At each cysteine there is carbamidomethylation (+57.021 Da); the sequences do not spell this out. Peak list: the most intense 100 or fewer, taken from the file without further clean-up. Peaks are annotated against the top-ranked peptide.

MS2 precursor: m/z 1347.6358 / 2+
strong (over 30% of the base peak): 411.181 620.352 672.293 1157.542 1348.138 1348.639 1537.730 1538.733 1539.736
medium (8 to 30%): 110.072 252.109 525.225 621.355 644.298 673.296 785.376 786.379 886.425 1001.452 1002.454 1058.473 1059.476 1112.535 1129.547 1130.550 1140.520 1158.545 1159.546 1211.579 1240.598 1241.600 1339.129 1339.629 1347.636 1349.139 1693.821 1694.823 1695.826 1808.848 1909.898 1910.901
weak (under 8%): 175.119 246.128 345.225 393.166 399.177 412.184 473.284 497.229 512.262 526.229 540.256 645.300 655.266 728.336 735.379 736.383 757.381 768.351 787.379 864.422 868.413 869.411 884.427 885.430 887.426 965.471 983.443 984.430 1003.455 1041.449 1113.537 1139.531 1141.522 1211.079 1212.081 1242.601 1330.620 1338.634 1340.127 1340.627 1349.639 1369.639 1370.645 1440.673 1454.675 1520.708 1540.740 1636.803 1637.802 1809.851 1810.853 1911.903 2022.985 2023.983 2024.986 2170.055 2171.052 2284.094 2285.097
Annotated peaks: imm(H) (110.072); y1 (175.119); a2 (246.128); HN internal (252.109); y3 (345.225); b3-H2O (393.166); HNF internal (399.177); b3 (411.181); b3 M+1 (412.184); y4 (473.284); a4 (497.229); LHNF internal (512.262); b4 (525.225); b4 M+1 (526.229); y5 (620.352); y5 M+1 (621.355); a5 (644.298); a5 M+1 (645.300); b5-NH3 (655.266); b5 (672.293); b5 M+1 (673.296); y6 (735.379); y6 M+1 (736.383); a6 (757.381); b6-NH3 (768.351); b6 (785.376); b6 M+1 (786.379); b6 M+2 (787.379); y7 (864.422); b7-H2O (868.413); b7-H2O M+1 (869.411); b7 (886.425); b7 M+1 (887.426); y8 (965.471); b8-H2O (983.443); b8-NH3 (984.430); b8 (1001.452); b8 M+1 (1002.454); b8 M+2 (1003.455); b9-NH3 (1041.449); b9 (1058.473); b9 M+1 (1059.476); y9 (1112.535); y9 M+1 (1113.537); a10 (1129.547); a10 M+1 (1130.550); b10-H2O (1139.531); b10-NH3 (1140.520); b10-NH3 M+1 (1141.522); b10 (1157.542); b10 M+1 (1158.545); b10 M+2 (1159.546); y22++ (1211.079); y22++ M+1 (1211.579); y22++ M+2 (1212.081); y11 (1240.598); y11 M+1 (1241.600); y11 M+2 (1242.601); precursor-H2O++ (1338.634); precursor-NH3++ (1339.129); precursor-NH3++ M+1 (1339.629); precursor-NH3++ M+2 (1340.127); precursor-NH3++ M+3 (1340.627); precursor++ (1347.636); precursor++ M+1 (1348.138); precursor++ M+2 (1348.639); precursor++ M+3 (1349.139); y12 (1369.639); y12 M+1 (1370.645); y13 (1440.673); b13 (1454.675); y14-NH3 (1520.708); y14 (1537.730); y14 M+1 (1538.733); y14 M+2 (1539.736); y14 M+3 (1540.740); y15 (1636.803); y15 M+1 (1637.802); y16 (1693.821); y16 M+1 (1694.823); y16 M+2 (1695.826); y17 (1808.848); y17 M+1 (1809.851); y17 M+2 (1810.853); y18 (1909.898); y18 M+1 (1910.901); y18 M+2 (1911.903); y19 (2022.985); y19 M+1 (2023.983); y19 M+2 (2024.986); y20 (2170.055); y20 M+1 (2171.052); y21 (2284.094); y21 M+1 (2285.097)
Top hit: CLHNFLTDGVPAEGAFTEDFQGLR, 99%
Modified residues: only the fixed ones | Chemical formula: C119H176N32O38S | Calculated mass: 2693.2544 Da | Mass error: +1.0 ppm | Explained intensity: 98% | Bonds covered: 20 of 23 | From protein: Gasdermin-D (GSDMD, P57764) | Measured neutral mass: 2693.257 Da

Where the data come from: Sampled organism(s): Homo sapiens. Experimental condition: material: bladder tissue; method: LC-MS/MS, Q Exactive HF. Peptides were produced with trypsin as the protease. Note that fragmentation was by HCD.